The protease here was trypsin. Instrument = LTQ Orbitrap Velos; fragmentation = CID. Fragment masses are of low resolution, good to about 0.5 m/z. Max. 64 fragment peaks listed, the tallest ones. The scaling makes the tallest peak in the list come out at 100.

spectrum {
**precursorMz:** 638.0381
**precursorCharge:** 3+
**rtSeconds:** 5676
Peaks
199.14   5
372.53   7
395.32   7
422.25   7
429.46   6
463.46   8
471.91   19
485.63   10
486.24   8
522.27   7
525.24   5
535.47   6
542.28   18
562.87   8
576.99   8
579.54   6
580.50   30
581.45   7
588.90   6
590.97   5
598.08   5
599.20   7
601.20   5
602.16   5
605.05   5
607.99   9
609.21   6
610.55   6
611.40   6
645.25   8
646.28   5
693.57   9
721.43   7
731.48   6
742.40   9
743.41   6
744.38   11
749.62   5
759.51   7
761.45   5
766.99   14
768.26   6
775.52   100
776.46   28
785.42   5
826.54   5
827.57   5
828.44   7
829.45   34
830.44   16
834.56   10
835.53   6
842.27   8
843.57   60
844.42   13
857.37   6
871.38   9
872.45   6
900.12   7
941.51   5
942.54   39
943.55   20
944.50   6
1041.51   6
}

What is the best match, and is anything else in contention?
IIK(+8.01)PC(+57.02)NHVLSLSFPIR(+10.01) - 0.99

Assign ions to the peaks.
a2 (199.14), y3 (395.32), y8^2 (471.91), b8^2 (485.63), y4-NH3 (525.24), y4 (542.28), y14^3 (562.87), b10-H2O^2 or b15^3 (576.99), y6 (742.40), y6 M+1 (743.41), b13^2 (759.51), y13^2 (775.52), y7 (829.45), y7 M+1 (830.44), y14-H2O^2 (834.56), y14^2 (843.57), b7 (871.38), b7 M+1 (872.45), y15^2 (900.12), y8 (942.54), y8 M+1 (943.55), y9 (1041.51)

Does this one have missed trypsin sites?
None.

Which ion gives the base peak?
At m/z 775.52 the ion is y13^2, which denotes the last 13 residues (PCNHVLSLSFPIR), charge 2+.

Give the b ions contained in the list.
b7, b8 and b13.